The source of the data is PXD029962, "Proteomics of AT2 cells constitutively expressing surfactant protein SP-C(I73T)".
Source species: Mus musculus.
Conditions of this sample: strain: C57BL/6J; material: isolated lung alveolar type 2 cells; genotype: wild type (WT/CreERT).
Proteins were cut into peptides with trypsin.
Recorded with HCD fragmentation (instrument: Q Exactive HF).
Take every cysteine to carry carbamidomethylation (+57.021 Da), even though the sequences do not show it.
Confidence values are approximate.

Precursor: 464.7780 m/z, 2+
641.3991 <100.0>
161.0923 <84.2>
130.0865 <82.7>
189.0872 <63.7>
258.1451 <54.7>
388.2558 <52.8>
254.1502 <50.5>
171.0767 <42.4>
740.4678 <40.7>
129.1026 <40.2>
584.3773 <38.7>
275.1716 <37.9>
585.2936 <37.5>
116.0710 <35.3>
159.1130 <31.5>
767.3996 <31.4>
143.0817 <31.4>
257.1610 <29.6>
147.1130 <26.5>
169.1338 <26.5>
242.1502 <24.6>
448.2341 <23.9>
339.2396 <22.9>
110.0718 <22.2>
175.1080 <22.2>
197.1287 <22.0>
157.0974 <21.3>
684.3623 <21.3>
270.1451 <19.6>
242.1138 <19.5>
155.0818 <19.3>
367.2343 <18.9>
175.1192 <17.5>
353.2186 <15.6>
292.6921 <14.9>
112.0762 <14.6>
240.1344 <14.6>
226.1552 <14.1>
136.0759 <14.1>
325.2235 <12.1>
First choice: TSVGPVIQK
Conf.: confident, 99%
PTMs: none
Theoretical neutral mass: 927.5389 Da
Mass error: +2.7 ppm
Matched intensity: 71%
Protein match: NADPH-dependent 3-demethoxyubiquinone 3-hydroxylase, mitochondrial (Coq7, P97478)
Taxon: Mus musculus
Residues whose order the peaks leave open: T1-S2, P5-V6
What each peak is: 147.1130 (y1) | 275.1716 (y2) | 388.2558 (y3) | 584.3773 (y5) | 292.6921 (y5(2+)) | 641.3991 (y6) | 740.4678 (y7) | 189.0872 (b2) | 129.1026 (y1-H2O) | 130.0865 (y1-NH3) | 257.1610 (y2-H2O) | 258.1451 (y2-NH3) | 171.0767 (b2-H2O) | 270.1451 (b3-H2O) | 161.0923 (a2) | 155.0818 (int GP) | 157.0974 (int VG) | 169.1338 (int PV-CO) | 197.1287 (int PV) | 242.1502 (int IQ) | 254.1502 (int VGP) | 353.2186 (int VGPV) | 367.2343 (int GPVI)